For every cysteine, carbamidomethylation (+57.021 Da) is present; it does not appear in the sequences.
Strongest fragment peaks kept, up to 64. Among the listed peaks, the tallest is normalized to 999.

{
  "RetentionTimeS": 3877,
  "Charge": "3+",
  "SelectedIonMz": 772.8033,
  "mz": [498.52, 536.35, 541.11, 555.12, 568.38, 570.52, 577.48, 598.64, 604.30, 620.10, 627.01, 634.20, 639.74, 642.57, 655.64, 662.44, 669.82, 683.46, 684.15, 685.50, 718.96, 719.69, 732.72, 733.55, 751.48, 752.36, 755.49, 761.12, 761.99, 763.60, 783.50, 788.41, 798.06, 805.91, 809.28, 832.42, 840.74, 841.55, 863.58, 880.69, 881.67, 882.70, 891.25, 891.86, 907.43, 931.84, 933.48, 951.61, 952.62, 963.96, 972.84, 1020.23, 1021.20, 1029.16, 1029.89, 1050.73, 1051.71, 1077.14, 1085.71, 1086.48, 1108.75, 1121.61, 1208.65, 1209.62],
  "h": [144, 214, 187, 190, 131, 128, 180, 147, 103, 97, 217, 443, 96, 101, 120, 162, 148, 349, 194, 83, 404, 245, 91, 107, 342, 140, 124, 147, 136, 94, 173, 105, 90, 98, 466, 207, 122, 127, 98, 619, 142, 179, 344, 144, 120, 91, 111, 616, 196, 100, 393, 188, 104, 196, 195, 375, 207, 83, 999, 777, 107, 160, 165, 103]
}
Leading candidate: AGVKVISKVLISAVAENTYLLK
Estimated probability: 50%
Lower-ranked matches: AGVKVISKVIISAVAENTYLLK, probability 50%
The sequence fits with Ile and with Leu.
Identified fragments for the leading candidate: {"b21^2+": 1085.71, "y7": 880.69, "y8": 951.61, "b13^2+": 634.20, "b15^2+": 718.96, "b19^2+": 972.84, "y9": 1050.73, "b14^2+": 683.46, "b18^2+": 891.25, "y6": 751.48, "y4": 536.35, "y9 isotope": 1051.71, "b20^2+": 1029.16, "y8 isotope": 952.62, "b11^2+ or y15^3+": 555.12, "b9": 882.70, "b8 or b16^2+": 783.50, "y11": 1208.65, "y10": 1121.61, "b12^2+": 598.64, "b10^2+": 498.52, "y7 isotope": 881.67, "y6 isotope": 752.36, "b6": 568.38, "b17^2+": 840.74, "b7": 655.64, "b11": 1108.75, "y6-18": 733.55, "y11 isotope": 1209.62, "y7-17": 863.58, "y17^2+": 931.84}

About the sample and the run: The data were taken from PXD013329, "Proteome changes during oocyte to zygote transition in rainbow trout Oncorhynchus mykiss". Biological source: Oncorhynchus mykiss. Conditions of this sample: material: egg; extract: 1% SDS lysate, in-gel trypsin digest. Digestion: trypsin. The peptide ions were fragmented by CID; the mass spectrometer was LTQ Orbitrap Elite. Fragment masses are of low resolution, good to about 0.5 m/z.